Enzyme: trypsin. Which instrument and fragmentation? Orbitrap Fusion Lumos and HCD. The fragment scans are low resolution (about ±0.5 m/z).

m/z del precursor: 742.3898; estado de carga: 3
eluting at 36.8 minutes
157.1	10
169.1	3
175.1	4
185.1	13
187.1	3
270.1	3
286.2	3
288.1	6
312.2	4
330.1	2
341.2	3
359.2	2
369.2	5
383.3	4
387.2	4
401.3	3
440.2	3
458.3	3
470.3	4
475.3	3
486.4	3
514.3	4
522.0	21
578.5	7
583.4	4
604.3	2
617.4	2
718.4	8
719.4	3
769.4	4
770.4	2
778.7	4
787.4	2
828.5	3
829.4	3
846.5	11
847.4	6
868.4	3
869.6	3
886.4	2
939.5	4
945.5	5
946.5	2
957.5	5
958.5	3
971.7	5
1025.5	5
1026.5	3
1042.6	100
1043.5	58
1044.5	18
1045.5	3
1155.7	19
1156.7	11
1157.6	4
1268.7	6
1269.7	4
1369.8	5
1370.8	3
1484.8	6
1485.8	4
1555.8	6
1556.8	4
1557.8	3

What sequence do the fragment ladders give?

For the precursor at m/z 742.3898 in charge state 3+, the neutral mass is 2224.148 Da.

The y series goes from the C-terminus, and its starting value is water plus a proton (19.018):
y1 175.1: +156.1 = R
y2 312.2: +137.1 = H
y3 475.3: +163.1 = Y
y4 604.3: +129.0 = E
y5 718.4: +114.1 = N
y6 846.5: +128.1 = K/Q
y7 945.5: +99.0 = V
y8 1042.6: +97.1 = P
y9 1155.7: +113.1 = L/I
y10 1268.7: +113.0 = L/I
y11 1369.8: +101.1 = T
y12 1484.8: +115.0 = D
y13 1555.8: +71.0 = A
The whole peptide (MH+) lies 669.4 above the last y ion, matching residues not identified by this step

In the b series, reading runs from the N-terminus and begins at a proton (1.007):
b2 185.1: +184.1 = possibly A + L/I, or P + S (order not shown)
b? 341.2: +156.1 = possibly R, or G + V (order not shown)
b? 470.3: +129.1 = E
b? 957.5: +487.2 = residues not identified by this step

From b 470.3, y 1555.8 and the neutral mass: 200.1 = possibly A + E, or L/I + S, or T + V (order not shown)

Result: [184.1][156.1]E[200.1]ADTLLPV(K/Q)NEYHR, incomplete where a mass is shown. Any L could be I.

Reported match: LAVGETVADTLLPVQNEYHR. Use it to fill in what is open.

184.1 Da is LA, whose residues add up to 184.121.
156.1 Da is VG, whose residues add up to 156.090.
200.1 Da is TV, whose residues add up to 200.116.
Its calculated mass is 2224.149 Da, and the precursor gives 2224.148.

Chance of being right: 99%
Peak identities: 175.1 [y1]; 185.1 [b2]; 312.2 [y2]; 341.2 [b4]; 458.3 [y3-17]; 470.3 [b5]; 475.3 [y3]; 522.0 [y8^2+]; 578.5 [y9^2+]; 583.4 [b12-18^2+]; 604.3 [y4]; 718.4 [y5]; 719.4 [y5 isotope]; 778.7 [y13^2+]; 846.5 [y6]; 847.4 [y6 isotope]; 939.5 [b10-18]; 945.5 [y7]; 946.5 [y7 isotope]; 957.5 [b10]; 958.5 [b10 isotope]; 971.7 [y17^2+]; 1025.5 [y8-17]; 1026.5 [y8-17 isotope]; 1042.6 [y8]; 1043.5 [y8 isotope]; 1155.7 [y9]; 1156.7 [y9 isotope]; 1268.7 [y10]; 1269.7 [y10 isotope]; 1369.8 [y11]; 1370.8 [y11 isotope]; 1484.8 [y12]; 1485.8 [y12 isotope]; 1555.8 [y13]; 1556.8 [y13 isotope]